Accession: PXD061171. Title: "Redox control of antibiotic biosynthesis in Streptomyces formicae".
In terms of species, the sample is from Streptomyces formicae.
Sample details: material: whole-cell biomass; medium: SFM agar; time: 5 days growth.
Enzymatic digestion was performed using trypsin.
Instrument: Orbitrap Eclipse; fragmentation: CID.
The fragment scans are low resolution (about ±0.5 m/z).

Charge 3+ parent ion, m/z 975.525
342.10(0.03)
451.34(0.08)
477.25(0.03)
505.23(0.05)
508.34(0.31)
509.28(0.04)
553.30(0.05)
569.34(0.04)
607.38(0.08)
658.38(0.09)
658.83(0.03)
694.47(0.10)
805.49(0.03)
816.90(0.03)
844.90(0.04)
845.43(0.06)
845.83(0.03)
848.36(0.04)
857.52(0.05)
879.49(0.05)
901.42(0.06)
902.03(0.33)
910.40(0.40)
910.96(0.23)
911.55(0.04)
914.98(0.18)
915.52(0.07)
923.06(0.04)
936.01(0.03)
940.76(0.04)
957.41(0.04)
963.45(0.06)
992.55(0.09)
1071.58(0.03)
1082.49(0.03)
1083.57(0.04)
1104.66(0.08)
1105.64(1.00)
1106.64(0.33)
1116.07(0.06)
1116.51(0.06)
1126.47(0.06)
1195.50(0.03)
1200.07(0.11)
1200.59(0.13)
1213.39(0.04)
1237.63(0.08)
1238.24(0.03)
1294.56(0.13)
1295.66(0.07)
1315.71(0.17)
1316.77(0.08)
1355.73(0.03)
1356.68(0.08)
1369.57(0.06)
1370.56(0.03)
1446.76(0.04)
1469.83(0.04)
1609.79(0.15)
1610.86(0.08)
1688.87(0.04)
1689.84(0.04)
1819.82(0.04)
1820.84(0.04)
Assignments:
y_1 451.34
y_2 508.34
y_2 isotope 509.28
y_3 607.38
y_9 2+ 658.38
y_4 694.47
b_11 2+ 805.49
b_12-H2O 2+ 844.90
y_5 857.52
b_5 879.49
y_13-H2O 2+ 901.42
y_13 2+ 910.40
b_6 992.55
y_7 1071.58
b_7 1105.64
b_7 isotope 1106.64
b_16 2+ 1116.07
b_18-H2O 2+ 1200.07
b_19 2+ 1237.63
y_9 1315.71
y_9 isotope 1316.77
b_10 1446.76
b_11 1609.79
b_11 isotope 1610.86
b_12-H2O 1688.87
b_12-NH3 1689.84
y_13 1819.82
y_13 isotope 1820.84
Sequences that fit:
1) [TMTpro]-ALFNELLPEDYPFVDYSVGK[TMTpro] (confidence 99%)
Mods: a TMTpro tag on the N-terminus and a TMTpro tag on K20
Molecular formula: C126[13C]14H208N24[15N]4O39
Calculated monoisotopic mass: 2923.5505 Da
Intensity explained: 61%
Source protein: DNA-directed RNA polymerase subunit beta' (rpoC, A0A291QEE4)
Location: 666-685
Residues whose order the peaks leave open: A1-E5, P8-D10, P12-F13, V14-D15